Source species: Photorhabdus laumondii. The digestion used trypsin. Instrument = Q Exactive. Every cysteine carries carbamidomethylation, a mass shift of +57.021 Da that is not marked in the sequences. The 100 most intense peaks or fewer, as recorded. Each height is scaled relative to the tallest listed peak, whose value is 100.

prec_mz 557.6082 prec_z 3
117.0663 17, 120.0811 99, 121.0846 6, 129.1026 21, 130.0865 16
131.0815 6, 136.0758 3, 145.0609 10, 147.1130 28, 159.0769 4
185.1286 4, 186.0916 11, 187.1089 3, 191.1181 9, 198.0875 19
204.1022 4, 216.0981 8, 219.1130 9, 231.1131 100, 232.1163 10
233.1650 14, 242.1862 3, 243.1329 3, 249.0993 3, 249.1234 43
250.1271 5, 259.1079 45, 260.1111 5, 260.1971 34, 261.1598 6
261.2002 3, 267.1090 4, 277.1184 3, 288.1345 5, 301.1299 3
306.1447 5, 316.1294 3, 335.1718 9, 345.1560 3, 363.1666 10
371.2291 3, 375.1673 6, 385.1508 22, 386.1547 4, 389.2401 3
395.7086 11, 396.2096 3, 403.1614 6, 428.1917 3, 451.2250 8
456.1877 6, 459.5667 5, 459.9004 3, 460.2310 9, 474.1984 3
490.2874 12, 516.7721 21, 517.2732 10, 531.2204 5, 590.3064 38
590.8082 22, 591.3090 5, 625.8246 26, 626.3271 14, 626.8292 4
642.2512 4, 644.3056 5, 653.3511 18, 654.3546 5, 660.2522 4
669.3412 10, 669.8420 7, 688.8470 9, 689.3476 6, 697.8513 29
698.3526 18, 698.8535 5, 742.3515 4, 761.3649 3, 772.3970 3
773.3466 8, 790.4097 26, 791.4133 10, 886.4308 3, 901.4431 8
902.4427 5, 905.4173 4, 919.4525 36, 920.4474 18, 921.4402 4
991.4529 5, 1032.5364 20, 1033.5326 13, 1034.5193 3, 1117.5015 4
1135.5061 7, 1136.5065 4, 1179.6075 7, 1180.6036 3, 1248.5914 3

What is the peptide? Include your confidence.
EFGSAFIEHYTELK
Match probability: 0.99

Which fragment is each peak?
- internal GS-CO, 117.0663
- immonium F, 120.0811
- immonium F iso1, 121.0846
- y1-H2O, 129.1026
- y1-NH3, 130.0865
- internal SA-CO, 131.0815
- immonium Y, 136.0758
- internal GS, 145.0609
- y1, 147.1130
- internal SA, 159.0769
- internal AF-CO, 191.1181
- internal GSA-H2O, 198.0875
- internal GSA, 216.0981
- internal AF, 219.1130
- internal FI-CO, 233.1650
- y2-H2O, 242.1862
- internal IE, 243.1329
- internal EH-H2O, 249.0993
- a2, 249.1234
- a2 iso1, 250.1271
- b2-H2O, 259.1079
- b2-H2O iso1, 260.1111
- y2, 260.1971
- internal FI, 261.1598
- y2 iso1, 261.2002
- internal EH, 267.1090
- b2, 277.1184
- internal HY, 301.1299
- a3, 306.1447
- b3-H2O, 316.1294
- internal FGSA, 363.1666
- y3-H2O, 371.2291
- y3, 389.2401
- y6 2+, 395.7086
- y6 2+ iso1, 396.2096
- b4-H2O, 403.1614
- y7-H2O 2+, 451.2250
- y7 2+, 460.2310
- b5-H2O, 474.1984
- y4, 490.2874
- y8 2+, 516.7721
- y8 2+ iso1, 517.2732
- internal EHYT, 531.2204
- y9 2+, 590.3064
- y9 2+ iso1, 590.8082
- y9 2+ iso2, 591.3090
- y10 2+, 625.8246
- y10 2+ iso1, 626.3271
- y10 2+ iso2, 626.8292
- y5, 653.3511
- y5 iso1, 654.3546
- y11 2+, 669.3412
- y11 2+ iso1, 669.8420
- y12-H2O 2+, 688.8470
- y12-H2O 2+ iso1, 689.3476
- y12 2+, 697.8513
- y12 2+ iso1, 698.3526
- y12 2+ iso2, 698.8535
- y6-H2O, 772.3970
- y6, 790.4097
- y6 iso1, 791.4133
- y7-H2O, 901.4431
- y7-H2O iso1, 902.4427
- y7, 919.4525
- y7 iso1, 920.4474
- y7 iso2, 921.4402
- y8, 1032.5364
- y8 iso1, 1033.5326
- y8 iso2, 1034.5193
- y9, 1179.6075
- y9 iso1, 1180.6036